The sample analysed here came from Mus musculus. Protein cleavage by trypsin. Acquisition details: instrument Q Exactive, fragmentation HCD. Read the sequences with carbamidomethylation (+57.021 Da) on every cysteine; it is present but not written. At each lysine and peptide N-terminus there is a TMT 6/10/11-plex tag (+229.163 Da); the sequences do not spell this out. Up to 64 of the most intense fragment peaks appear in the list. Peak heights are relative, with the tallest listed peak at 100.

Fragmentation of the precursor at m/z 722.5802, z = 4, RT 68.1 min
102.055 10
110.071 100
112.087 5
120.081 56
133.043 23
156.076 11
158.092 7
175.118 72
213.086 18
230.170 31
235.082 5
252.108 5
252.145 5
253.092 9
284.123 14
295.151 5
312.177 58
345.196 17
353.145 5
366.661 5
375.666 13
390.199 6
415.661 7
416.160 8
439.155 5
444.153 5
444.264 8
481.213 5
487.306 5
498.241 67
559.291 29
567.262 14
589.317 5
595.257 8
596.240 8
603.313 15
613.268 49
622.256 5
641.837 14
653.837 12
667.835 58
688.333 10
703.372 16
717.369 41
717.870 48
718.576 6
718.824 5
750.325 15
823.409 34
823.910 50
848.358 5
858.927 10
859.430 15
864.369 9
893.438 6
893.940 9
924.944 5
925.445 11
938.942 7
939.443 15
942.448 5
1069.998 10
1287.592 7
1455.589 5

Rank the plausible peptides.
DVDECKEVPDACFNHN(+0.98)GEHR
Chance of being right: 99%

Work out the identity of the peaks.
102.055 -> imm E; 110.071 -> imm H; 112.087 -> imm R-NH3; 120.081 -> imm F; 133.043 -> imm C(cam); 158.092 -> y1-NH3; 175.118 -> y1; 213.086 -> int PD; 230.170 -> whole tag; 252.108 -> int NH; 253.092 -> int HN(+0.98); 284.123 -> int PDA; 295.151 -> y2-NH3; 312.177 -> y2; 345.196 -> b1; 366.661 -> y6-H2O^2; 375.666 -> y6^2; 439.155 -> int HN(+0.98)GE; 444.153 -> int PDAC; 444.264 -> b2; 481.213 -> y4-NH3; 487.306 -> int KE; 498.241 -> y4; 559.291 -> b3; 595.257 -> y5-H2O; 596.240 -> y5-NH3; 603.313 -> b6^2; 613.268 -> y5; 667.835 -> b7^2; 688.333 -> b4; 717.369 -> b8^2; 717.870 -> b8^2 iso1; 750.325 -> y6; 823.409 -> b10^2; 823.910 -> b10^2 iso1; 848.358 -> b5; 858.927 -> b11^2; 859.430 -> b11^2 iso1; 864.369 -> y7; 938.942 -> b12^2; 939.443 -> b12^2 iso1

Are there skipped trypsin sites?
1 missed, following K6.

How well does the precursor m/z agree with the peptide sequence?
The theoretical value, m/z 722.5839, yields a relative error of -5.2 ppm.